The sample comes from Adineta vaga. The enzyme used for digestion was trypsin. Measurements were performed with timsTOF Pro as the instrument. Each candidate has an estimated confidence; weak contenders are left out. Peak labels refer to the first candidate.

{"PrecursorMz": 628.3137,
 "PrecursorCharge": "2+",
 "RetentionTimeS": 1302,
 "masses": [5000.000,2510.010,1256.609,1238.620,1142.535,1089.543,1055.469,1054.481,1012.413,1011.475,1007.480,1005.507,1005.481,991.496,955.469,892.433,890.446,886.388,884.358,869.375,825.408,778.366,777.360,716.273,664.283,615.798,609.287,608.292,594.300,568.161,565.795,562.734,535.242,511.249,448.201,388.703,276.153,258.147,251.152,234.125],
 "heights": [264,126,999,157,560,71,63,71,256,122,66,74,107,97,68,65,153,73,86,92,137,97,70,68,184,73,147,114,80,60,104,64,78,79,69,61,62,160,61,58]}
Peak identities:
276.153 → y(2)
448.201 → y(4)
535.242 → y(5)
664.283 → y(6)
777.360 → y(7)
890.446 → y(8)
1005.481 → y(9)
1142.535 → y(10)
251.152 → b(2)
258.147 → y(2)-18
Sequence: LHDLIESGDEK 0.99
Modifications: none
Chemical formula: C53H86N14O21
Bond coverage: 8 of 10
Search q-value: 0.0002
Observed mass: 1254.613 Da